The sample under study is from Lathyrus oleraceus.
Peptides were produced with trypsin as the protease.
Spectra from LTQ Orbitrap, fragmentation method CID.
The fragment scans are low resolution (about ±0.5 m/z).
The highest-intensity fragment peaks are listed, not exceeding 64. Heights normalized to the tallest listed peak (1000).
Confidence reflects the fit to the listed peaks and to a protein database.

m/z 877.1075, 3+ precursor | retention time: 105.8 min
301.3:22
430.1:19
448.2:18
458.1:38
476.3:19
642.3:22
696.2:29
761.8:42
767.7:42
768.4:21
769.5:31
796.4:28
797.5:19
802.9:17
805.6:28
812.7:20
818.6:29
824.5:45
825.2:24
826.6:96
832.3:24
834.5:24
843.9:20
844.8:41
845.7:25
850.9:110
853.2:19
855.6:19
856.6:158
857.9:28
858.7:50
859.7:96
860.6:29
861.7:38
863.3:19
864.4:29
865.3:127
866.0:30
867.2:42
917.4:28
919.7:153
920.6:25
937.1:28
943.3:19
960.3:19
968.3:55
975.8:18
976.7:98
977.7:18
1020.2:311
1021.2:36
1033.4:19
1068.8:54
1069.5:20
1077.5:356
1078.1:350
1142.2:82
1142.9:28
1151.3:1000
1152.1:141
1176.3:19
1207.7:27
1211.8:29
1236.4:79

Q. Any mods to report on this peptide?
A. None to report.

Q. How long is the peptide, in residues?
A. Residue count: 23.

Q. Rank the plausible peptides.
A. GTGLFDSNWNFTNFSPEKVVELK (0.99)

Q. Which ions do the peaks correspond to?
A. y12^2 = 696.2; y13^2 = 769.5; y14^2 = 826.6; y15^2 = 919.7; y16^2 = 976.7; y17^2 = 1020.2; y18^2 = 1077.5; y19^2 = 1151.3; y20^2 = 1207.7; b5 = 476.3; y19-H2O^2 = 1142.2

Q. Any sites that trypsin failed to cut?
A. Yes, 1: after K18.